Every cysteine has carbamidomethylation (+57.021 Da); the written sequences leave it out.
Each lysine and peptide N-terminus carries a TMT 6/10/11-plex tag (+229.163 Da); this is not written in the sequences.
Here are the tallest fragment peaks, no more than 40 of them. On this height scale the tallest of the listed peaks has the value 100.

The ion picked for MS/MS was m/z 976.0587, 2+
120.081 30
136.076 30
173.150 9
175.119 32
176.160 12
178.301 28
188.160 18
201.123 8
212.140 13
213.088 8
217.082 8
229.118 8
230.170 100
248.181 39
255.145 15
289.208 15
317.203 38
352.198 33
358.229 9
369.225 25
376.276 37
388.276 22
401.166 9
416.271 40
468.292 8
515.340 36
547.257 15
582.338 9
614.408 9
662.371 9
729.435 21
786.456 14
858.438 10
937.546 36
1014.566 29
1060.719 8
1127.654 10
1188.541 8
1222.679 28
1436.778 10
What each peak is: y1 (175.119), y3 (369.225), y4 (468.292), y5 (582.338), y8 (937.546), y11 (1222.679), y13 (1436.778), b1 (317.203), b2 (416.271), b3 (515.340), b4 (614.408), b5 (729.435), b6 (786.456), b8 (1014.566), b9 (1127.654), y2-17 (255.145), y3-17 (352.198), a1 (289.208), a2 (388.276), internal ID-28 (201.123), internal ID (229.118), internal N(deam)GID (401.166), tag ion (230.170)
Potential peptides:
  SVVVN(deam)GIDLLENVPPR (99%)
Error: +2.0 ppm | Intensity explained: 66% | Backbone bonds with an ion: 12 of 15 | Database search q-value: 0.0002 | From protein: Coronin-2B (Coro2b, Q8BH44) | Residues: 418-433 | Measured neutral mass: 1950.103 Da

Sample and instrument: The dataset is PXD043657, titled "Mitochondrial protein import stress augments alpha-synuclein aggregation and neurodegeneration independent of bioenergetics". The origin of the sample is Mus musculus. Experimental condition: material: spinal cord, Triton X-100 insoluble fraction; extract: 0.5% Triton X-100 insoluble fraction. Protein digestion was performed with trypsin. These spectra were measured on Orbitrap Fusion Lumos.